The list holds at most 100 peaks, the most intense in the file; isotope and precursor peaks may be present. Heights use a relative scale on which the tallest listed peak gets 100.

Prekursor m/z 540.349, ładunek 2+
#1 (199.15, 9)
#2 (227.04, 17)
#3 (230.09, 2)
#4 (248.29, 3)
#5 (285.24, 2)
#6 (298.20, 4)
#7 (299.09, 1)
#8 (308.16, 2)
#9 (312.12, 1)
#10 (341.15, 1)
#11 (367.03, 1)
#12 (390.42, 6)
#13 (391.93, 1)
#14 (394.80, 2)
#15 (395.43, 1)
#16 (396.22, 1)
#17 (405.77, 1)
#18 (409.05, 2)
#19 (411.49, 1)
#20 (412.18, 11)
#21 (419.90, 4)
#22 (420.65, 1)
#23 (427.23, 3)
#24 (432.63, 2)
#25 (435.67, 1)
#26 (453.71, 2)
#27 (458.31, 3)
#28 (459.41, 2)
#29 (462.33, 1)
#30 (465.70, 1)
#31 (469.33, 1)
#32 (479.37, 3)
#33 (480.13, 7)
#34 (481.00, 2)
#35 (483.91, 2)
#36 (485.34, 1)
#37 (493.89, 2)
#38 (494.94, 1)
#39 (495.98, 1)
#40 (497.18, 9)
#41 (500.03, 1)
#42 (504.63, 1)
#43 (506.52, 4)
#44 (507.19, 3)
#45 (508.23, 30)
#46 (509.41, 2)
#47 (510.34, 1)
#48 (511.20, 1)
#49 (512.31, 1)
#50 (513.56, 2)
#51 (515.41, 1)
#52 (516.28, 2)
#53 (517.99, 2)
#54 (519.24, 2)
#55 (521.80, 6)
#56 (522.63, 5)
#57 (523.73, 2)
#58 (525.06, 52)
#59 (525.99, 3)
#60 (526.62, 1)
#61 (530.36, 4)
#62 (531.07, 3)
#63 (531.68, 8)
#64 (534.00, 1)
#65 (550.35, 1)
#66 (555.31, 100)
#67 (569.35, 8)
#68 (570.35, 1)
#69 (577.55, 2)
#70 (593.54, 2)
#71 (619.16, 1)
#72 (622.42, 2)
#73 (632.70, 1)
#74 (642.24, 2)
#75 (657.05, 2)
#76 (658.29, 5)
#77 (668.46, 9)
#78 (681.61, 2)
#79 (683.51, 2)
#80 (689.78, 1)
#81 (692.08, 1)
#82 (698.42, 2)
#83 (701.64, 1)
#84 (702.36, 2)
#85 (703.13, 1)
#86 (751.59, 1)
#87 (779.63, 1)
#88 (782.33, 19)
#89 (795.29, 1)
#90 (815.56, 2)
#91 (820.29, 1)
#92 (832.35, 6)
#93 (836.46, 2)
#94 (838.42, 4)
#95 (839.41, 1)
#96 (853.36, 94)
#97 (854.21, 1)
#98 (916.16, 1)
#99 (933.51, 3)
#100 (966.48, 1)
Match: IIANIPPLTK
Confidence in the match: 99%
Runners-up: n/a
Modifications: none; Formula: C51H90N12O13; Calculated monoisotopic mass: 1078.6750 Da; Share of listed intensity explained: 70%; Backbone bonds with an ion: 8 of 9; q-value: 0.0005; Measured neutral mass: 1078.683 Da; Residues whose order the peaks leave open: P7-L8
Ion assignments: 199.15 (a2), 227.04 (b2), 298.20 (b3), 412.18 (b4), 427.23 (y8++), 458.31 (y4), 483.91 (y9++), 497.18 (a5), 507.19 (b5-H2O), 508.23 (b5-NH3), 509.41 (b5-NH3 isotope), 525.06 (b5), 525.99 (b5 isotope), 555.31 (y5), 668.46 (y6), 702.36 (b7-NH3), 782.33 (y7), 832.35 (b8), 836.46 (y8-NH3), 853.36 (y8), 854.21 (y8 isotope), 933.51 (b9)

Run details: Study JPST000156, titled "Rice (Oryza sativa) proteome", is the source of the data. The sample was obtained from Oryza sativa. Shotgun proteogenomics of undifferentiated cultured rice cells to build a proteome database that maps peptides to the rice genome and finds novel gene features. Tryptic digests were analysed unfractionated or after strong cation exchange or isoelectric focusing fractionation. Sample details: material: undifferentiated cultured cells; extract: tryptic digest; fraction: IEF fraction 5. Protein cleavage by trypsin. Instrument = LTQ Orbitrap. Low-resolution MS/MS; allow 0.5 m/z on fragment masses.